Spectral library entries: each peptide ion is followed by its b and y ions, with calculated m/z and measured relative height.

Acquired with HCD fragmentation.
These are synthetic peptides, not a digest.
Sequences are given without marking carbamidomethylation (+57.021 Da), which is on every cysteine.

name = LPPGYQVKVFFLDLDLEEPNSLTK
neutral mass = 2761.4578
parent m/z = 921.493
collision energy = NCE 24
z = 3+
147.113  51 [y1]
211.144  500 [b2]
248.160  108 [y2]
308.197  28 [b3]
361.245  44 [y3]
365.218  22 [b4]
448.277  39 [y4]
515.774  23 [y9^2+]
528.282  71 [b5]
562.320  16 [y5]
565.324  29 [b10^2+]
629.830  25 [y11^2+]
638.858  92 [b11^2+]
656.340  58 [b6]
659.372  628 [y6]
695.400  105 [b12^2+]
752.914  348 [b13^2+]
755.409  169 [b7]
788.415  457 [y7]
809.456  202 [b14^2+]
817.420  19 [y14^2+]
866.969  528 [b15^2+]
883.504  50 [b8]
890.954  21 [y15^2+]
917.457  691 [y8]
923.511  187 [b16^2+]
982.572  53 [b9]
988.032  138 [b17^2+]
1004.536  22 [y17^2+]
1030.542  352 [y9]
1052.554  149 [b18^2+]
1054.070  33 [y18^2+]
1118.099  30 [y19^2+]
1129.641  44 [b10]
1145.568  526 [y10]
1199.631  28 [y20^2+]
1201.618  27 [b21^2+]
1228.141  35 [y21^2+]
1258.160  19 [b22^2+]
1258.652  183 [y11]
1276.668  999 [y22^2+]
1325.194  25 [y23^2+]
1373.679  171 [y12]
1389.793  26 [b12]
1486.764  73 [y13]
1504.820  33 [b13]
1633.832  40 [y14]
1780.900  22 [y15]
$$$$

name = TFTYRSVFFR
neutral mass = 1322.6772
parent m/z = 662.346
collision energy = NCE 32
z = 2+
175.119  999 [y1]
249.123  606 [b2]
322.187  112 [y2]
350.171  162 [b3]
406.232  44 [y6^2+]
428.222  16 [b7^2+]
469.256  174 [y3]
487.764  132 [y7^2+]
501.756  12 [b8^2+]
538.288  128 [y8^2+]
568.324  129 [y4]
611.822  94 [y9^2+]
655.356  597 [y5]
669.336  145 [b5]
756.367  57 [b6]
855.436  193 [b7]
974.521  112 [y7]
1002.504  384 [b8]
1075.568  26 [y8]
1149.573  331 [b9]
$$$$

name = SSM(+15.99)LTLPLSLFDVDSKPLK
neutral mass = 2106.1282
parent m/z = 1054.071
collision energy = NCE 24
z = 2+
147.113  11 [y1]
322.107  114 [b3]
357.250  165 [y3]
435.191  106 [b4]
485.345  20 [y4]
536.238  235 [b5]
572.377  94 [y5]
649.323  266 [b6]
687.404  62 [y6]
729.914  59 [y13^2+]
746.375  17 [b7]
786.456  125 [y14^2+]
786.472  125 [y7]
836.980  39 [y15^2+]
859.459  27 [b8]
893.522  31 [y16^2+]
901.499  66 [y8]
946.491  33 [b9]
967.039  22 [y17^2+]
1048.567  88 [y9]
1161.651  52 [y10]
1248.683  83 [y11]
1361.767  26 [y12]
1458.820  999 [y13]
1535.766  18 [b14]
1571.904  121 [y14]
1672.952  47 [y15]
$$$$

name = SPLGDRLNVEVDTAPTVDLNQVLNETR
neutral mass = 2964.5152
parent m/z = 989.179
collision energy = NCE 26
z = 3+
175.119  64 [y1]
185.092  36 [b2]
276.167  174 [y2]
298.176  71 [b3]
355.198  9 [b4]
405.209  101 [y3]
427.230  16 [b8^2+]
470.225  20 [b5]
476.764  45 [b9^2+]
487.257  7 [y8^2+]
519.252  329 [y4]
541.285  314 [b10^2+]
590.820  194 [b11^2+]
601.312  7 [y10^2+]
626.326  37 [b6]
632.336  391 [y5]
648.333  324 [b12^2+]
650.846  18 [y11^2+]
698.857  376 [b13^2+]
701.370  11 [y12^2+]
731.405  229 [y6]
734.376  188 [b14^2+]
739.410  26 [b7]
749.897  999 [y13^2+]
782.902  16 [b15^2+]
785.415  93 [y14^2+]
833.426  24 [b16^2+]
835.939  8 [y15^2+]
853.453  79 [b8]
859.463  155 [y7]
882.960  15 [b17^2+]
940.473  47 [b18^2+]
952.521  159 [b9]
973.506  286 [y8]
997.015  14 [b19^2+]
1054.037  10 [b20^2+]
1081.564  221 [b10]
1086.590  148 [y9]
1118.066  29 [b21^2+]
1167.600  22 [b22^2+]
1180.632  124 [b11]
1201.617  358 [y10]
1295.659  119 [b12]
1300.686  113 [y11]
1396.707  89 [b13]
1401.733  81 [y12]
1439.749  77 [y26^2+]
1467.744  603 [b14]
1498.786  858 [y13]
1569.823  42 [y14]
1665.844  12 [b16]
1670.871  17 [y15]
1764.913  12 [b17]
1785.898  15 [y16]
$$$$

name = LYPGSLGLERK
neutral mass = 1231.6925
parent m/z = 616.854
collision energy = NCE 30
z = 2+
147.113  11 [y1]
277.155  45 [b2]
303.214  15 [y2]
401.743  11 [y7^2+]
430.253  20 [y8^2+]
432.257  10 [y3]
478.780  999 [y9^2+]
545.341  11 [y4]
560.311  55 [y10^2+]
602.362  72 [y5]
631.345  2 [b6]
715.446  25 [y6]
802.478  32 [y7]
859.500  61 [y8]
956.552  280 [y9]
1119.616  1 [y10]
$$$$

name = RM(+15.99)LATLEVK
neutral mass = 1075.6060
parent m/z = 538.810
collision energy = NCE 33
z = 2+
147.113  942 [y1]
244.636  15 [b4^2+]
246.181  999 [y2]
295.160  45 [b5^2+]
304.144  11 [b2]
351.702  23 [b6^2+]
375.224  72 [y3]
416.223  34 [b7^2+]
417.228  19 [b3]
488.265  42 [b4]
488.308  12 [y4]
589.313  272 [b5]
660.393  21 [y6]
702.397  348 [b6]
773.477  15 [y7]
831.439  817 [b7]
920.512  8 [y8]
930.508  132 [b8]
$$$$

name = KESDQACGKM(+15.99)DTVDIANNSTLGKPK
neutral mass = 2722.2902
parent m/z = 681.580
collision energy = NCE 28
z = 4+
147.113  48 [y1]
215.143  12 [y6^3+]
244.166  570 [y2]
258.145  39 [b2]
271.687  30 [y5^2+]
322.211  50 [y6^2+]
330.153  56 [b6^2+]
365.727  70 [y7^2+]
372.261  54 [y3]
422.748  133 [y8^2+]
429.282  362 [y4]
456.524  55 [b12^3+]
460.204  124 [b4]
479.769  241 [y9^2+]
515.288  179 [y10^2+]
527.889  139 [b14^3+]
542.366  337 [y5]
565.583  34 [b15^3+]
571.830  146 [y11^2+]
576.245  24 [b10^2+]
588.262  86 [b5]
589.263  86 [b16^3+]
627.277  34 [b17^3+]
629.344  72 [y12^2+]
633.758  70 [b11^2+]
635.663  22 [y18^3+]
643.414  476 [y6]
659.299  128 [b6]
665.291  165 [b18^3+]
678.878  31 [y13^2+]
684.282  155 [b12^2+]
694.302  144 [b19^3+]
712.686  21 [y20^3+]
729.402  31 [y14^2+]
730.446  353 [y7]
733.816  151 [b13^2+]
755.372  41 [y21^3+]
786.915  28 [y15^2+]
791.330  999 [b14^2+]
819.330  53 [b7]
822.725  105 [y23^3+]
844.489  188 [y8]
847.872  272 [b15^2+]
859.735  34 [b24^3+]
860.433  99 [y16^2+]
865.739  106 [y24^3+]
876.352  40 [b8]
883.390  195 [b16^2+]
924.480  32 [y17^2+]
940.412  145 [b17^2+]
958.532  242 [y9]
997.433  43 [b18^2+]
1004.447  29 [b9]
1029.569  113 [y10]
1091.473  21 [b20^2+]
1148.015  26 [b21^2+]
1257.680  29 [y12]
$$$$

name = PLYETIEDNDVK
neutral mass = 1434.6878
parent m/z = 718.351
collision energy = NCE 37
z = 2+
147.113  269 [y1]
211.144  999 [b2]
246.181  354 [y2]
361.208  100 [y3]
374.207  212 [b3]
475.251  340 [y4]
503.250  152 [b4]
590.278  233 [y5]
604.298  82 [b5]
717.382  23 [b6]
719.321  271 [y6]
832.405  159 [y7]
846.424  14 [b7]
933.452  234 [y8]
961.451  15 [b8]
1062.495  156 [y9]
1190.521  32 [b10]
1225.558  216 [y10]
1338.642  67 [y11]
$$$$

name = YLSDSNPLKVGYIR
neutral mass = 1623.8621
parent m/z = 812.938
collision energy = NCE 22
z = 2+
175.119  266 [y1]
277.155  245 [b2]
479.214  162 [b4]
508.288  538 [y4]
566.246  68 [b5]
573.835  565 [y10^2+]
607.356  448 [y5]
631.349  185 [y11^2+]
674.865  999 [y12^2+]
680.289  147 [b6]
731.407  225 [y13^2+]
735.451  174 [y6]
777.341  53 [b7]
945.588  749 [y8]
1018.520  159 [b9]
1059.631  162 [y9]
1117.589  270 [b10]
1146.663  185 [y10]
1348.722  281 [y12]
$$$$